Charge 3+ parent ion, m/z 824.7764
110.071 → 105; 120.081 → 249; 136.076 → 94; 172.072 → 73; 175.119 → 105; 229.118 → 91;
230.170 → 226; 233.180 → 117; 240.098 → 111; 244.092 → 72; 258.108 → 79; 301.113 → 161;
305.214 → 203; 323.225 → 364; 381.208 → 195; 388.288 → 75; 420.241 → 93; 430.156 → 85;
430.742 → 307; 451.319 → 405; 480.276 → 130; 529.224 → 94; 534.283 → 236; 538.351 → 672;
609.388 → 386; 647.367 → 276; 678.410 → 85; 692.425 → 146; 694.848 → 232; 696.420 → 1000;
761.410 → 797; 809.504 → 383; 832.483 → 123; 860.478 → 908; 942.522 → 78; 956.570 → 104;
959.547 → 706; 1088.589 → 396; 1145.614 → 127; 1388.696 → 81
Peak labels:
F immonium	120.081
int(GN)	172.072
int(VE)	229.118
int(EQ-H2O)	240.098
int(NE)	244.092
int(EQ)	258.108
int(EGN)	301.113
tag ion	305.214
b1+	420.241
int(EGNE)	430.156
y1+	451.319
b2+	534.283
y2+	538.351
y3+	609.388
b3+	647.367
y4-H2O+	678.410
y4+	696.420
b4+	761.410
y5+	809.504
a5+	832.483
b5+	860.478
b6-NH3+	942.522
y6+	956.570
b6+	959.547
b7+	1088.589
b8+	1145.614
b10+	1388.696
Possible identities: {"(+304.21)-DNINVVEGNEQFISASK(+304.21)": 0.99}
Elemental formula: C95[13C]14H176N24[15N]4O36 | Matched intensity: 78% | Bonds covered: 15 of 16 | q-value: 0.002 | Protein: Serine protease 1 (PRSS1, P00760) | Precursor neutral mass: 2471.307 Da | Specificity: one end was not made by the enzyme | Stretches of unproven order: N9-E10

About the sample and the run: The sample originates from Homo sapiens. The proteins had been digested by trypsin. Acquired on Orbitrap Exploris 480 with HCD.